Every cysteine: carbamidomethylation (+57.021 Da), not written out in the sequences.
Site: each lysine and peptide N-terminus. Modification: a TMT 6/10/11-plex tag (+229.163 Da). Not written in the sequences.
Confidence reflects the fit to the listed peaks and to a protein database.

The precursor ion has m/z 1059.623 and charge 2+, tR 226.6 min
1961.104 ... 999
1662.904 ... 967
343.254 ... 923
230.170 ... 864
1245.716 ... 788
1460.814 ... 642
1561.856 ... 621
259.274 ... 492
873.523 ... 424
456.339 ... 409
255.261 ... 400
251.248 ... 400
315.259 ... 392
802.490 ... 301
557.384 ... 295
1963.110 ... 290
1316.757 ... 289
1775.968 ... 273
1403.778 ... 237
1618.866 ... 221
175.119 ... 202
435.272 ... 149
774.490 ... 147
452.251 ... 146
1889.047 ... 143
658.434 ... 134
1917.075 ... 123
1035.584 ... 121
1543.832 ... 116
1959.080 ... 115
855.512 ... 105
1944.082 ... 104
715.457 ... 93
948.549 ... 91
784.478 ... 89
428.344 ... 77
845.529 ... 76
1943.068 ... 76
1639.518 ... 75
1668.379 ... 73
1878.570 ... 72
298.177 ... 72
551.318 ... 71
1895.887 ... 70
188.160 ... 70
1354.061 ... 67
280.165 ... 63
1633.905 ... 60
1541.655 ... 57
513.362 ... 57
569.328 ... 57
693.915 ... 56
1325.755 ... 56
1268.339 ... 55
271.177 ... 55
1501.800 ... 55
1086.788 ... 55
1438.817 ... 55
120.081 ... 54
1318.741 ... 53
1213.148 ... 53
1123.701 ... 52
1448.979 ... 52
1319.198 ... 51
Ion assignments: {"y1+": 175.12, "y3+": 435.27, "y8+": 948.55, "y9+": 1035.58, "y11+": 1245.72, "y12+": 1316.76, "y13+": 1403.78, "y14+": 1460.81, "y15+": 1561.86, "y16+": 1662.90, "b1+": 343.25, "b2+": 456.34, "b3+": 557.38, "b4+": 658.43, "b5+": 715.46, "b6+": 802.49, "b7+": 873.52, "y2-NH3+": 271.18, "b6-H2O+": 784.48, "b7-H2O+": 855.51, "a1+": 315.26, "a2+": 428.34, "a6+": 774.49, "a7+": 845.53, "internal-PLS-H2O": 280.17, "internal-PLS": 298.18, "internal-PLSATV": 569.33, "imm(F)": 120.08, "intact tag": 230.17}
Matches:
- LITTGSAPLSATVLEFLR | very high
Modifications: only the fixed ones
Theoretical neutral mass: 2117.2299 Da
Matched intensity: 63%
Bonds covered: 11 of 17
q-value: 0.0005
Species: Mytilus galloprovincialis
Observed mass: 2117.231 Da
Residues the ladder does not order: P8-L9, A11-E15, F16-L17

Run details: Organism of origin: Mytilus galloprovincialis. Sample conditions: run type: fraction series; material: gills; mixed conditions: control, solvent control (acetone) and TDCPP 10 µg/L at 7 and 28 days; extract: high pH reversed-phase peptide fraction; fraction: fraction 8. Digest: trypsin. The instrument used was LTQ Orbitrap Elite.